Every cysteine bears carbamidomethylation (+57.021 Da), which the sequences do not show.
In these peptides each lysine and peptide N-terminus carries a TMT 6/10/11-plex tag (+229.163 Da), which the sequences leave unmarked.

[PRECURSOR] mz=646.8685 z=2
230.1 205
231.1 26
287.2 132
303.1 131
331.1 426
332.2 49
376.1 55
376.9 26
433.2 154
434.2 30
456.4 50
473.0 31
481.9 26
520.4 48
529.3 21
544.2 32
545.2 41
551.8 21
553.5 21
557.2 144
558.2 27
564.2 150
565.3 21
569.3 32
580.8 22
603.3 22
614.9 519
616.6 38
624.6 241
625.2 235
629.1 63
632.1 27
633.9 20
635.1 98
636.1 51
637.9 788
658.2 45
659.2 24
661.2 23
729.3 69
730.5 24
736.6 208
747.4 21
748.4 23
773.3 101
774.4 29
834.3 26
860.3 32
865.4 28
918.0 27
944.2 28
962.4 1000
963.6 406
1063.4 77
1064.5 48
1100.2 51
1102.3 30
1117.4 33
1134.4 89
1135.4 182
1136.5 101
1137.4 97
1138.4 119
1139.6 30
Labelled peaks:
y1 +K 376.1
y2 +G 433.2
y3 +M 564.2
y4 +A 635.1
y6 +ET 865.4
y7 +P 962.4
b1 +T 331.1
b3 +PE 557.2
b4 +T 658.2
b5 +A 729.3
b6 +M 860.3
a1 303.1
a3 529.3
parent-H2O++ 637.9
y2 isotope 434.2
b3 isotope 558.2
y3 isotope 565.3
y4 isotope 636.1
b4 isotope 659.2
b5 isotope 730.5
y7 isotope 963.6
Sequences that fit:
  TPETAMGK, probability 0.99
Formula: C50[13C]8H99N11[15N]2O17S
Calculated mass: 1291.7212 Da
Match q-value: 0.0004
Source protein: Neutral amino acid transporter A (Slc1a4, O35874)
Protein positions: 24-31
Residues whose order the peaks leave open: none

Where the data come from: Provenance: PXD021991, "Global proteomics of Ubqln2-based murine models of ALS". Species in the dataset: Homo sapiens and Mus musculus. The sample: material: hippocampus; tmt channels: Ubqln2 knockout and wild type littermates mixed; method: TMT10-plex SPS-MS3, Orbitrap Fusion; fraction: 5. Proteolysis was carried out with trypsin. The fragmentation method was CID. Low-resolution MS/MS; allow 0.5 m/z on fragment masses.